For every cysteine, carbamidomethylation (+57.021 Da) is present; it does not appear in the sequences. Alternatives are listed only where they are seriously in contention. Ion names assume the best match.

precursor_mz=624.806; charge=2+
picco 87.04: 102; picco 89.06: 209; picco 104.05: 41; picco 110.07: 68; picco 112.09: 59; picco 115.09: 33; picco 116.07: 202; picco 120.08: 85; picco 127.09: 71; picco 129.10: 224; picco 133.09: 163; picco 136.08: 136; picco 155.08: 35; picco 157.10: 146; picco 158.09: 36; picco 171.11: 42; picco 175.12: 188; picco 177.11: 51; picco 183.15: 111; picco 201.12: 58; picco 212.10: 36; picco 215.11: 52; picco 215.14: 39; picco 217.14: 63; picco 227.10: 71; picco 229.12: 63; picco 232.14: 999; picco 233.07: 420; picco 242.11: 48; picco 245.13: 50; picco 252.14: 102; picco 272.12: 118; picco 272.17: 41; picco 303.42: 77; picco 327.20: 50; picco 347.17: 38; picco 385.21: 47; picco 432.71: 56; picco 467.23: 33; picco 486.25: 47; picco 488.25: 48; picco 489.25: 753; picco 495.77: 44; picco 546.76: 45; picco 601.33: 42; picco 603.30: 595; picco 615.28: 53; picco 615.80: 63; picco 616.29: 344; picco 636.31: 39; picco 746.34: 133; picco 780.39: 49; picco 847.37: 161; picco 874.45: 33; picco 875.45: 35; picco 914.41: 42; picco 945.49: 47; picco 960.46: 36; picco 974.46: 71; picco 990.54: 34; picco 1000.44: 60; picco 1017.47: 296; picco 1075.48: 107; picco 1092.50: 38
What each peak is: 232.14 [y2], 489.25 [y8^2], 616.29 [precursor-NH3^2], 1017.47 [b8], 129.10 [a1], 175.12 [y1], 847.37 [y7-NH3], 157.10 [b1], 746.34 [b6], 272.12 [b2], 1075.48 [y9-NH3], 615.80 [precursor-H2O^2], 229.12 [int. DL], 1000.44 [b8-NH3], 112.09 [Imm-R-NH3], 201.12 [int. DL-CO], 432.71 [y7^2], 615.28 [y5-NH3], 215.11 [y2-NH3], 385.21 [b3], 546.76 [y9^2], 104.05 [Imm-M], 215.14 [int. LT], 1092.50 [y9], 347.17 [y3], 960.46 [y8-NH3], 158.09 [y1-NH3]
Candidate peptides:
1) (+43.01)-LDLTMERDGR (0.85)
2) something else (0.15)
PTMs: carbamylation on the N-terminus; Molecular formula: C49H85N17O19S; Monoisotopic mass: 1247.5928 Da; Intensity explained: 55%; Bond coverage: 7 of 9; Protein: Uncharacterized protein (NITINOP_0677, A0A0S4KTF0); Position in protein: 119-128

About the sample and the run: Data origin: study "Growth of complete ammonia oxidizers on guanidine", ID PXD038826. Sample origin: Candidatus Nitrospira inopinata. The peptides come from proteins digested with trypsin. The measurements used Q Exactive HF as the mass spectrometer and HCD for fragmentation.